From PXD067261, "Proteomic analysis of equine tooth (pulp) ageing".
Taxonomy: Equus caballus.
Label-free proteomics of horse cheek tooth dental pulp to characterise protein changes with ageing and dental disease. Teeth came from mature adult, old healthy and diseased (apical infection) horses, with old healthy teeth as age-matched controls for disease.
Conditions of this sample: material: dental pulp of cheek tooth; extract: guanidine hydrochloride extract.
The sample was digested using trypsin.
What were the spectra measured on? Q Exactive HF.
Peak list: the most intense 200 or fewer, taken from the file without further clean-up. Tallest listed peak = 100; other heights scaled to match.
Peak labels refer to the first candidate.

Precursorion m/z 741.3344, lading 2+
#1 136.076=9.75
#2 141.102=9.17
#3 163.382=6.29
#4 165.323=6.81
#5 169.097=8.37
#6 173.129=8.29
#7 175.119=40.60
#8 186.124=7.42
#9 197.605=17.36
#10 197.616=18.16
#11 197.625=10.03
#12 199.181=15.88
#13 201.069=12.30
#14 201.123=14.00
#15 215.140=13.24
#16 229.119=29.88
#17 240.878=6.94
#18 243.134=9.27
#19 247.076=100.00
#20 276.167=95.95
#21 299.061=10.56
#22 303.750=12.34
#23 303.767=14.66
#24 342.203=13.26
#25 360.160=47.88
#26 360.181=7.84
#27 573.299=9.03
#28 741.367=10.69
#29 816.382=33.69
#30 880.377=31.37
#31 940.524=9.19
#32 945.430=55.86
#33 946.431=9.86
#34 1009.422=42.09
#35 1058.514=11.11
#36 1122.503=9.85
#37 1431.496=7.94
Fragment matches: y1 +R = 175.119 | y2 +T = 276.167 | y7 = 880.377 | y8 +E = 1009.422 | y9 +L = 1122.503 | b2 +MD = 247.076 | b3 +I = 360.160 | y5-CH4SO = 573.299 | y7-CH4SO = 816.382 | y8-CH4SO = 945.430 | y9-CH4SO = 1058.514 | internal DI-CO = 201.123 | internal LE-CO = 215.140 | internal DI = 229.119 | internal LE = 243.134 | internal DIL = 342.203 | y8-CH4SO isotope = 946.431
Candidates: {"MDILENEVM[+15.9949]DTR": 0.99}
Mods: oxidation on M9
Theoretical neutral mass: 1480.6538 Da
Intensity explained: 73%
Bond coverage: 6 of 11
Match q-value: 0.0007
Precursor neutral mass: 1480.654 Da
Residues whose order the peaks leave open: M1-D2, N6-D10